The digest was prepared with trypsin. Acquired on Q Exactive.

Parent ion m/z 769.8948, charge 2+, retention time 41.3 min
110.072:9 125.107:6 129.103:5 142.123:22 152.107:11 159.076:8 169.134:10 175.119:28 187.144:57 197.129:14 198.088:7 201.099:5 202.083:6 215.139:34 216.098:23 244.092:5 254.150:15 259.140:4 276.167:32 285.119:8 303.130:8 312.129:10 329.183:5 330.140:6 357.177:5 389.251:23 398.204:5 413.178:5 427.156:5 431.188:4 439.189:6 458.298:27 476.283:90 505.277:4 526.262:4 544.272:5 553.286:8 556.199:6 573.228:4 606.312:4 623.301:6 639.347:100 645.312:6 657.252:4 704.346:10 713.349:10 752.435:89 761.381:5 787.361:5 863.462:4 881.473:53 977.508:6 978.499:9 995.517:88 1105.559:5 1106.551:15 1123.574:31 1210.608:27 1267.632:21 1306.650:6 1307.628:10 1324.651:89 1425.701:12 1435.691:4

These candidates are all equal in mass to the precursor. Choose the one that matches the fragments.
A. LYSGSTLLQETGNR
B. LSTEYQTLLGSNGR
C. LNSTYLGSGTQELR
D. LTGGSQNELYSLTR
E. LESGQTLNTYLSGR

D
The b and y ions that match come to 3 for A, 5 for B, 4 for C, 18 for D and 4 for E.

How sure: very high, 99%
Identified fragments:
175.119 y1
276.167 y2
389.251 y3
476.283 y4
639.347 y5
752.435 y6
881.473 y7
995.517 y8
1123.574 y9
1210.608 y10
1267.632 y11
1324.651 y12
1425.701 y13
713.349 y13^2
215.139 b2
329.183 b4
544.272 b6
787.361 b8
259.140 y2-17
863.462 y7-18
977.508 y8-18
978.499 y8-17
1105.559 y9-18
1106.551 y9-17
553.286 y9-18^2
1306.650 y12-18
1307.628 y12-17
704.346 y13-18^2
197.129 b2-18
254.150 b3-18
398.204 b5-18
526.262 b6-18
187.144 a2
761.381 p-17^2
159.076 int. TG
198.088 int. SQ-18
202.083 int. GGS
216.098 int. SQ
244.092 int. NE
303.130 int. TGGS
312.129 int. SQN-18
330.140 int. SQN
357.177 int. NEL